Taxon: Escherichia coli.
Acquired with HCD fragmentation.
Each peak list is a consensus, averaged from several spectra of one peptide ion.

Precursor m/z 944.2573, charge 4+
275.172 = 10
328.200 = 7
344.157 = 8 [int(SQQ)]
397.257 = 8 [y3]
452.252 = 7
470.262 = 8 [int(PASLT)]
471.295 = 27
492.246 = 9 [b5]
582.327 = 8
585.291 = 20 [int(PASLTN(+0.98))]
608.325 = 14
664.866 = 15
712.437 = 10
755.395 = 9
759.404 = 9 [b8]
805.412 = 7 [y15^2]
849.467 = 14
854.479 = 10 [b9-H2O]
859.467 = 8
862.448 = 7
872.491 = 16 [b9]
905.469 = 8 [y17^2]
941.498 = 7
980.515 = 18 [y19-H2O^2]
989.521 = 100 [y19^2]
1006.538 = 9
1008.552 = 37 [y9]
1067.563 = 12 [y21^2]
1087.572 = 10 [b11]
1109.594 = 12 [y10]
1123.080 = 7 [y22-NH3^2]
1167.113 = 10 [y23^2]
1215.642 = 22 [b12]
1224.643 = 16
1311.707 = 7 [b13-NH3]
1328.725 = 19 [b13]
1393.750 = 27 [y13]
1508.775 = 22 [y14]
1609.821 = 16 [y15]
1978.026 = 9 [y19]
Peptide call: YAGSLGPLLSQQLIAQGVPASLTN(+0.98)GINTPDSQIAHLK (confidence 0.80) or YAGSLGPLLSQQLIAQGVPASLTNGIN(+0.98)TPDSQIAHLK (confidence 0.10)
These differ only in where the modification sits.